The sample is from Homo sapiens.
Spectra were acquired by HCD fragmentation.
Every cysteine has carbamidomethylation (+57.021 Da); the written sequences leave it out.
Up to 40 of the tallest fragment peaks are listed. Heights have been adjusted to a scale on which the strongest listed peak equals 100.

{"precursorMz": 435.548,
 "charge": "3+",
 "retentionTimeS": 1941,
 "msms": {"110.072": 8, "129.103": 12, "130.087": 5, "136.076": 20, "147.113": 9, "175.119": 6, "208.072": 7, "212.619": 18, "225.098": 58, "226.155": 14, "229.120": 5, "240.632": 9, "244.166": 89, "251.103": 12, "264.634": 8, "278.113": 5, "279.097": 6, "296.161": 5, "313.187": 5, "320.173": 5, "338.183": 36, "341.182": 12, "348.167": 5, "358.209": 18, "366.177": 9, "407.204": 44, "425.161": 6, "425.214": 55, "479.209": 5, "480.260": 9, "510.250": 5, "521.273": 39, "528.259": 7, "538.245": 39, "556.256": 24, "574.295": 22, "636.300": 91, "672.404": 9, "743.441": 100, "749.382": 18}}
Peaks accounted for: 110.072 = Imm-H, 129.103 = y1-H2O, 130.087 = y1-NH3, 136.076 = Imm-Y, 147.113 = y1, 225.098 = b2, 226.155 = y2-H2O, 229.120 = internal LD, 244.166 = y2, 251.103 = internal DY-CO, 278.113 = internal YN, 279.097 = internal DY, 320.173 = b3-H2O, 338.183 = b3, 341.182 = y3-NH3, 358.209 = y3, 407.204 = b4-H2O, 425.214 = b4, 521.273 = y4, 528.259 = a5, 538.245 = b5-H2O, 556.256 = b5, 636.300 = y5, 749.382 = y6
Ranking:
* SHISMLDYNPK: 99%
Theoretical neutral mass: 1303.6231 Da
Explained intensity: 74%
Bond coverage: 9 of 10